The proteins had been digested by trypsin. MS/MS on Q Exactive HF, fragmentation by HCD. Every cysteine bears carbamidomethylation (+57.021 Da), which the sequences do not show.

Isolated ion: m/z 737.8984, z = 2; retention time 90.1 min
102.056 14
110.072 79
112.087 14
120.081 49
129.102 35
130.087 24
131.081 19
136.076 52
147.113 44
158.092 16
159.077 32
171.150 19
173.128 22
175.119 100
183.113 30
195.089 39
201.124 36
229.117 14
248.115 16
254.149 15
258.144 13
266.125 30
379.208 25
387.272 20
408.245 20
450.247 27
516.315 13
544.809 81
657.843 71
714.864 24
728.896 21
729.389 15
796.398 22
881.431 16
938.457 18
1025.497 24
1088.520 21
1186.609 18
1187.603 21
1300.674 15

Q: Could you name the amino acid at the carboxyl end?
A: It is arginine (R).

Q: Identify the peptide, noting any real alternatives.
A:
  SALDTSRVEEVIR [0.99]

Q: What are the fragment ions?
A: 102.056 is imm. E | 112.087 is imm. R-NH3 | 131.081 is a2 | 158.092 is y1-NH3 | 159.077 is b2 | 175.119 is y1 | 254.149 is b3-H2O | 387.272 is y3 | 516.315 is y4 | 544.809 is y9^2 | 728.896 is precursor-H2O^2 | 729.389 is precursor-NH3^2 | 1088.520 is b10 | 1186.609 is y10-NH3 | 1187.603 is b11 | 1300.674 is b12

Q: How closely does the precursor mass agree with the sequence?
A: The theoretical value, m/z 737.8966, yields a relative error of +2.4 ppm.

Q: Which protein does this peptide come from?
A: Protein CLASP-2 (cls-2, P32744, Caenorhabditis elegans), residues 457 to 469.

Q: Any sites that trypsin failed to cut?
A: Yes, 1: after R7.